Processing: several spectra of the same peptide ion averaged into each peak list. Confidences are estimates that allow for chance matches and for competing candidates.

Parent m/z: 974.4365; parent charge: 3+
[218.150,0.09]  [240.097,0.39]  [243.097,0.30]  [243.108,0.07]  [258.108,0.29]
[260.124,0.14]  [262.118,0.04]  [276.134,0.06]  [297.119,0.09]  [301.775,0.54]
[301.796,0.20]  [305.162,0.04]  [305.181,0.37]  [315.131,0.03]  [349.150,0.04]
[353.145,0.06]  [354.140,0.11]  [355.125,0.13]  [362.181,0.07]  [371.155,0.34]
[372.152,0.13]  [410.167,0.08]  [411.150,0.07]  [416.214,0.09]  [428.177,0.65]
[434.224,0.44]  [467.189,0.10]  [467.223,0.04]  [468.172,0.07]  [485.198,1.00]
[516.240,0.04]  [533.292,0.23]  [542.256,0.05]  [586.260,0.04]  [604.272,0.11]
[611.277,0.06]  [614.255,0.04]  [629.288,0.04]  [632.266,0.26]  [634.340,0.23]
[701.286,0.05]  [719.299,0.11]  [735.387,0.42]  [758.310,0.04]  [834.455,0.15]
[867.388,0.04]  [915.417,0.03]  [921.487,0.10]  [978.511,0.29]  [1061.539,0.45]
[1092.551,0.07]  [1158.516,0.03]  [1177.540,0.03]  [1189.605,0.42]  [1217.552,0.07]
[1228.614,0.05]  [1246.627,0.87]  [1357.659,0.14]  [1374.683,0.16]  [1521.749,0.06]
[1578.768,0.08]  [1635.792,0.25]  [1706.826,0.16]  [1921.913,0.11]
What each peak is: 218.150 -> y2 +AK | 305.181 -> y3 +S | 434.224 -> y4 +E | 533.292 -> y5 +V | 634.340 -> y6 +T | 735.387 -> y7 +T | 834.455 -> y8 +V | 921.487 -> y9 +S | 978.511 -> y10 +G | 1092.551 -> y11 +N | 1189.605 -> y12 +P | 1246.627 -> y13 +G | 1374.683 -> y14 +Q | 1521.749 -> y15 +F | 1578.768 -> y16 +G | 1635.792 -> y17 +G | 1706.826 -> y18 +A | 1921.913 -> y20 +SQ | 262.118 -> b3 +GGF | 349.150 -> b4 +S | 416.214 -> y4-H2O | 1228.614 -> y13-H2O | 1357.659 -> y14-NH3 | 276.134 -> int. FQ
Candidates, best first:
- GGFSGPS(+79.97)TTQSQAGGFQGPNGSVTTVESAK, 0.35
- GGFSGPST(+79.97)TQSQAGGFQGPNGSVTTVESAK, 0.30
- GGFSGPSTT(+79.97)QSQAGGFQGPNGSVTTVESAK, 0.25
- GGFSGPSTTQS(+79.97)QAGGFQGPNGSVTTVESAK, 0.05
Positional isomers that this scan does not fully resolve.

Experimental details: Sample: Escherichia coli. Peptides were fragmented with HCD.